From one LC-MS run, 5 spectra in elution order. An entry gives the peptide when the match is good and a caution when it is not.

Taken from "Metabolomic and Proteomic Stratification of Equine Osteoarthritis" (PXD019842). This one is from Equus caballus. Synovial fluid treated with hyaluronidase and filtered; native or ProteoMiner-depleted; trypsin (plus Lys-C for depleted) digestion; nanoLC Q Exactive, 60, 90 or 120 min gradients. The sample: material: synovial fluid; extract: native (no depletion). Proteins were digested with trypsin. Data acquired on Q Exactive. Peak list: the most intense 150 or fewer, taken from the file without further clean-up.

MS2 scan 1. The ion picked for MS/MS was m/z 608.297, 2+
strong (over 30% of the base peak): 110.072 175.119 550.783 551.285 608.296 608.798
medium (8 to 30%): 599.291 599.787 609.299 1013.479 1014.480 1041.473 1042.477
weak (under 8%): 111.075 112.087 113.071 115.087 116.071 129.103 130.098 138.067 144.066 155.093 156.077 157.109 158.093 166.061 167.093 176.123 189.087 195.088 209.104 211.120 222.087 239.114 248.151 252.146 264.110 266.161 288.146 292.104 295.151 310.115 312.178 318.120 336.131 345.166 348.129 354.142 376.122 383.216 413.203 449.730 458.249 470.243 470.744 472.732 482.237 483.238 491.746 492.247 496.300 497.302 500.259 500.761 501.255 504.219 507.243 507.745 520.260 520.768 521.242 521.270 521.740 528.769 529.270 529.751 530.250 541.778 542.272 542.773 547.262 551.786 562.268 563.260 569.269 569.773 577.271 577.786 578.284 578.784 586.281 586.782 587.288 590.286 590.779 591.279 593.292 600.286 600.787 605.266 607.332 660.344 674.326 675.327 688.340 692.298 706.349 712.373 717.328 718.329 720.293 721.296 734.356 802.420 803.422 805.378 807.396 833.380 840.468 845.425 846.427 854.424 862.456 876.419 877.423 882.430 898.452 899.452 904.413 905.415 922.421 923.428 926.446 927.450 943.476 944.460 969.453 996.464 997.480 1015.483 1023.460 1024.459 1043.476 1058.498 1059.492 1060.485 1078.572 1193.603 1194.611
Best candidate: none found

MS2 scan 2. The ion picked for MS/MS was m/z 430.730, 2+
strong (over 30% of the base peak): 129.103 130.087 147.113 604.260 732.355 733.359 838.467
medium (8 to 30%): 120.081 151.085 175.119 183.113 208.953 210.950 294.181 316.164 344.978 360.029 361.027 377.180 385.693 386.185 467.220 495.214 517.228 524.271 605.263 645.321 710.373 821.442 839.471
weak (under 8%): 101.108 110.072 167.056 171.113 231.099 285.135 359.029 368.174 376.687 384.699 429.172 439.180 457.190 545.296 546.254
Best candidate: KSVTEFK with a sodium ion in place of a proton (+21.982 Da) (unlocalised)
Conf.: 90%
Ions assigned: 101.108: a1 | 120.081: F immonium | 129.103: y1-H2O | 130.087: y1-NH3 | 147.113: y1 | 294.181: y2 | 439.180: internal SVTE(+21.98) | 546.254: y4 | 645.321: y5 | 732.355: y6 | 733.359: y6 iso1

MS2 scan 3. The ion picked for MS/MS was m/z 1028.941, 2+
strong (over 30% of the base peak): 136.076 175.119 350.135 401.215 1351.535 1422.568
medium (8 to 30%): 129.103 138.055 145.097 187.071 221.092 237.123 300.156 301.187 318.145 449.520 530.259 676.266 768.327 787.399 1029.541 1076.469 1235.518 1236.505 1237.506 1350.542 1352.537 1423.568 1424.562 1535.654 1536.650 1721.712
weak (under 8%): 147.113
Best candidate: ATYGELADC(+57.02)C(+57.02)EKQ(+0.98)EPER
Conf.: 98%
Explained intensity: 86% | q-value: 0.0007 | Residues whose order the peaks leave open: A1-Y3, G4-E5, C10-E11, K12-Q13, P15-E16
Ions assigned: 136.076: Y immonium | 145.097: a2 | 175.119: y1 | 187.071: internal GE | 221.092: internal YG | 300.156: internal GEL | 318.145: b3-H2O | 350.135: internal YGE | 401.215: y3 | 530.259: y4 | 676.266: y10++ | 768.327: y12++ | 787.399: y6 | 1076.469: y8 | 1236.505: y9 | 1237.506: y9 iso1 | 1351.535: y10 | 1352.537: y10 iso1 | 1422.568: y11 | 1423.568: y11 iso1 | 1424.562: y11 iso2 | 1535.654: y12 | 1536.650: y12 iso1 | 1721.712: y14

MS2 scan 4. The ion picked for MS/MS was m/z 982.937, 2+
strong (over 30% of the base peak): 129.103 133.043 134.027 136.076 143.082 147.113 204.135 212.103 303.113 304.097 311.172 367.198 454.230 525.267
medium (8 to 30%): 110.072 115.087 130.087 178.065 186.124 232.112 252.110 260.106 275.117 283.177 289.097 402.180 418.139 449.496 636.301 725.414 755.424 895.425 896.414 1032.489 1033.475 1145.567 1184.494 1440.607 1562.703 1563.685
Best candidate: AAC(+57.02)VC(+57.02)Q(+0.98)ELHNQQASYGK
Conf.: 90%
Also possible: AAC(+57.02)VC(+57.02)QELHN(+0.98)QQASYGK, probability 10%
The peaks do not settle the modification site.
Explained intensity: 72% | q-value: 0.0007 | Residues whose order the peaks leave open: C5-E7
Ions assigned, assuming the first: 110.072: H immonium | 115.087: a2 | 129.103: y1-H2O | 130.087: y1-NH3 | 133.043: C(cam) immonium | 136.076: Y immonium | 143.082: b2 | 147.113: y1 | 186.124: y2-H2O | 204.135: y2 | 232.112: internal C(+57.02)V-CO | 252.110: internal HN | 260.106: internal C(+57.02)V | 275.117: a3 | 303.113: b3 | 367.198: y3 | 402.180: b4 | 454.230: y4 | 525.267: y5 | 636.301: y6-NH3 | 895.425: y8 | 1032.489: y9 | 1145.567: y10 | 1184.494: b10 | 1440.607: b12 | 1563.685: y13

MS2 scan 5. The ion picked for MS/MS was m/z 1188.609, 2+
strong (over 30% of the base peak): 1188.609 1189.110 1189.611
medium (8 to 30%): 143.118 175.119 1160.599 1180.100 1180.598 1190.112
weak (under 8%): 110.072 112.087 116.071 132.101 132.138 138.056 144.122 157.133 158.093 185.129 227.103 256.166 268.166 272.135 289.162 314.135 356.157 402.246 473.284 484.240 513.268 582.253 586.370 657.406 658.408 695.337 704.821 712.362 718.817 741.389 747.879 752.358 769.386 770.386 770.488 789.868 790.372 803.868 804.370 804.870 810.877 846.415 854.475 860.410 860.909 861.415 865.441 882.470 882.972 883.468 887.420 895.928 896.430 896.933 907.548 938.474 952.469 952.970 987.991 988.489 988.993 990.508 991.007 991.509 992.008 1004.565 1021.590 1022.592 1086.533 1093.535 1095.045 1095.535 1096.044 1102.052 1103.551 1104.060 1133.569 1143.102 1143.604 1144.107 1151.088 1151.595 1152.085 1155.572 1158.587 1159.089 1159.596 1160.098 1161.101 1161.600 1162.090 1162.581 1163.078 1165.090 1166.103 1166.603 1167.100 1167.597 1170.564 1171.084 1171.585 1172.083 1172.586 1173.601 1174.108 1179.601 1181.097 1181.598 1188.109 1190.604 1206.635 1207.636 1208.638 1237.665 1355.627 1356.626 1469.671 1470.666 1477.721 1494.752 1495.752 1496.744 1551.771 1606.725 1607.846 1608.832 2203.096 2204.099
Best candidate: (+57.02)-LPESERLPC(+57.02)SENHLALALNR
Conf.: 85%
Also possible: something else, probability 15%
Explained intensity: 83% | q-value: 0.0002 | Residues whose order the peaks leave open: E5-R6, P8-C9, S10-E11
Ions assigned: 110.072: H immonium | 112.087: R-NH3 immonium | 143.118: a1 | 144.122: a1 iso1 | 157.133: internal LA-CO | 158.093: y1-NH3 | 175.119: y1 | 185.129: internal LA | 227.103: internal PE | 256.166: internal ALA | 268.166: b2 | 272.135: y2-NH3 | 289.162: y2 | 314.135: internal PES | 402.246: y3 | 473.284: y4 | 484.240: b4 | 586.370: y5 | 657.406: y6 | 658.408: y6 iso1 | 712.362: internal PESERL | 741.389: a6 | 747.879: y13++ | 752.358: b6-NH3 | 769.386: b6 | 770.386: b6 iso1 | 770.488: y7 | 803.868: b13++ | 804.370: b13++ iso1 | 804.870: b13++ iso2 | 854.475: a7 | 860.410: b14++ | 860.909: b14++ iso1 | 861.415: b14++ iso2 | 865.441: b7-NH3 | 882.470: b7 | 883.468: b7 iso1 | 887.420: b15-NH3++ | 895.928: b15++ | 896.430: b15++ iso1 | 896.933: b15++ iso2 | 907.548: y8 | 938.474: y16-NH3++ | 952.469: b16++ | 952.970: b16++ iso1 | 987.991: b17++ | 988.489: b17++ iso1 | 988.993: b17++ iso2 | 990.508: y17++ | 991.007: y17++ iso1 | 991.509: y17++ iso2 | 992.008: y17++ iso3 | 1004.565: y9-NH3 | 1021.590: y9 | 1022.592: y9 iso1 | 1095.045: y19-NH3++ | 1103.551: y19++ | 1104.060: y19++ iso1 | 1179.601: p-H2O++ | 1180.100: p-NH3++ | 1180.598: p-NH3++ iso1 | 1181.097: p-NH3++ iso2 | 1181.598: p-NH3++ iso3 | 1188.609: p++ | 1189.110: p++ iso1 | 1189.611: p++ iso2 | 1190.112: p++ iso3 | 1237.665: y11 | 1355.627: b11 | 1356.626: b11 iso1 | 1469.671: b12 | 1470.666: b12 iso1 | 1477.721: y13-NH3 | 1494.752: y13 | 1495.752: y13 iso1 | 1496.744: y13 iso2 | 1606.725: b13 | 1607.846: y14